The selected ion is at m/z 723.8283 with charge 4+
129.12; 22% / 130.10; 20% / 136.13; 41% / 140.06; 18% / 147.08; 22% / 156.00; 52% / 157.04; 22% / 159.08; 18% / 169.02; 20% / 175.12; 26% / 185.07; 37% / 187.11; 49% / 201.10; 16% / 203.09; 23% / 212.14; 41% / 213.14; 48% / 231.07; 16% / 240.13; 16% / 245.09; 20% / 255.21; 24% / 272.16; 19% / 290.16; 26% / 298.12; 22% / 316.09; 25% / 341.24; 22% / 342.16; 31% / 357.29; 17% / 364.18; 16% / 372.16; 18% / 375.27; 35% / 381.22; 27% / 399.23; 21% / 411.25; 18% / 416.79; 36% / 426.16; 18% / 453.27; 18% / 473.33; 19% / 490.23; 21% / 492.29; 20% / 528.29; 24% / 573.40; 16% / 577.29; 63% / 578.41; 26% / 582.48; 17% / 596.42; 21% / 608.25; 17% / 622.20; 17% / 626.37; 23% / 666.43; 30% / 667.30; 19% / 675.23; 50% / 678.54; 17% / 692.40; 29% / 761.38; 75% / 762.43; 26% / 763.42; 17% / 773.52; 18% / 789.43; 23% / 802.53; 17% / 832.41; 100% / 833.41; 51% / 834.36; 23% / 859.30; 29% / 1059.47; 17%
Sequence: ETEGEEQAQLLHVSSPNLAS[Phospho]DSDLSR
Match probability: 98%
Elemental formula: C115H187N34O51P; Calculated monoisotopic mass: 2891.2822 Da; Mass error: +0.7 ppm; Cleavages seen: 8 of 25; Protein's organism: Mus musculus; Neutral mass: 2891.284 Da
Ion assignments:
129.12; 22% unknown / 130.10; 20% unknown / 136.13; 41% unknown / 140.06; 18% unknown / 147.08; 22% unknown / 156.00; 52% unknown / 157.04; 22% unknown / 159.08; 18% unknown / 169.02; 20% unknown / 175.12; 26% y1 / 185.07; 37% unknown / 187.11; 49% unknown / 201.10; 16% unknown / 203.09; 23% a2 / 212.14; 41% unknown / 213.14; 48% b2-H2O / 231.07; 16% b2 / 240.13; 16% unknown / 245.09; 20% y2-NH3 / 255.21; 24% unknown / 272.16; 19% unknown / 290.16; 26% unknown / 298.12; 22% unknown / 316.09; 25% unknown / 341.24; 22% unknown / 342.16; 31% b3-H2O / 357.29; 17% unknown / 364.18; 16% unknown / 372.16; 18% unknown / 375.27; 35% y3 / 381.22; 27% unknown / 399.23; 21% b4-H2O / 411.25; 18% unknown / 416.79; 36% y8-H3PO4 2+ / 426.16; 18% unknown / 453.27; 18% unknown / 473.33; 19% y9-H3PO4 2+ or y4-NH3 / 490.23; 21% y4 / 492.29; 20% unknown / 528.29; 24% b5-H2O / 573.40; 16% unknown / 577.29; 63% y5 / 578.41; 26% y5 13C / 582.48; 17% unknown / 596.42; 21% unknown / 608.25; 17% unknown / 622.20; 17% unknown / 626.37; 23% unknown / 666.43; 30% unknown / 667.30; 19% unknown / 675.23; 50% b6 / 678.54; 17% unknown / 692.40; 29% y6 / 761.38; 75% y7-H3PO4 / 762.43; 26% y7-H3PO4 13C / 763.42; 17% unknown / 773.52; 18% unknown / 789.43; 23% unknown / 802.53; 17% unknown / 832.41; 100% y8-H3PO4 / 833.41; 51% y8-H3PO4 13C / 834.36; 23% unknown / 859.30; 29% y7 / 1059.47; 17% y10-H3PO4

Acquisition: Sample origin: Mus musculus. Run on Orbitrap Fusion Lumos. MS2 resolution: low (0.5 m/z tolerance).